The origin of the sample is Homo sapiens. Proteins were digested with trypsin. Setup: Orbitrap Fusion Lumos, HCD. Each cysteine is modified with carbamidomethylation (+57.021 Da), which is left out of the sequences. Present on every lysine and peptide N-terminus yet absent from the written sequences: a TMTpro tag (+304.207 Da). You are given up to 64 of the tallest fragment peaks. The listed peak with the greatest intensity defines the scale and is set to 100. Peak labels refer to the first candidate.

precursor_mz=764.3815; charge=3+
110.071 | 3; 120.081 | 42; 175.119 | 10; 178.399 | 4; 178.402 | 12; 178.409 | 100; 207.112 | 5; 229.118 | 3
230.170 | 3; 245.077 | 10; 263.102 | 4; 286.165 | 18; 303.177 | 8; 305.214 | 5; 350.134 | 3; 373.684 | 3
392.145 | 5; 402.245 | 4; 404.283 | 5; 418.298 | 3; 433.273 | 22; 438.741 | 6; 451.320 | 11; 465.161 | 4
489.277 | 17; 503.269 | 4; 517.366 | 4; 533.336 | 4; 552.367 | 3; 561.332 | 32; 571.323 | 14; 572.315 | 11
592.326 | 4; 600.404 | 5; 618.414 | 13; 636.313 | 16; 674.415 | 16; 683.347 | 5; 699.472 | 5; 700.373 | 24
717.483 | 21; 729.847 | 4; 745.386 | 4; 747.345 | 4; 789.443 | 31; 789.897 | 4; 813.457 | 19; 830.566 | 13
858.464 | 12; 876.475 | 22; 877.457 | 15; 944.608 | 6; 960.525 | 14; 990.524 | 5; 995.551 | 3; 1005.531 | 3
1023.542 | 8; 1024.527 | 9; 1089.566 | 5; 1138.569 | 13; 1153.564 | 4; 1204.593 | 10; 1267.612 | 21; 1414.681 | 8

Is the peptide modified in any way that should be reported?
Yes. Modification entry: oxidation on M12.

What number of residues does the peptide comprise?
It has 16 residues.

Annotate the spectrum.
120.081 → Imm-F
175.119 → y_1
229.118 → internal LD
245.077 → internal DE
263.102 → internal FD
303.177 → y_2
305.214 → cleaved tag
350.134 → internal DSF
373.684 → y_6-H2O++
392.145 → internal FDE
402.245 → y_3
433.273 → b_1
465.161 → internal DSFD
489.277 → y_4
533.336 → a_2
561.332 → b_2
572.315 → y_5-CH4SO
636.313 → y_5
674.415 → b_3
700.373 → y_6-CH4SO
747.345 → y_6-NH3
789.443 → b_4
813.457 → y_7-CH4SO
858.464 → b_5-H2O
876.475 → b_5
877.457 → y_7
960.525 → y_8-CH4SO
995.551 → a_6
1005.531 → b_6-H2O
1023.542 → b_6
1024.527 → y_8
1089.566 → y_9-CH4SO
1138.569 → b_7
1153.564 → y_9
1204.593 → y_10-CH4SO
1267.612 → b_8
1414.681 → b_9

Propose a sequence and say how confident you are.
QQLDSFDEFIQM(+15.99)SVQR, 0.99

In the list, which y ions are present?
y1, y2, y3, y4, y5, y7, y8 and y9.

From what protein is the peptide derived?
DNA-directed RNA polymerase II subunit RPB2 (POLR2B, P30876), residues 42 to 57.

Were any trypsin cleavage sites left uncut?
No site was missed.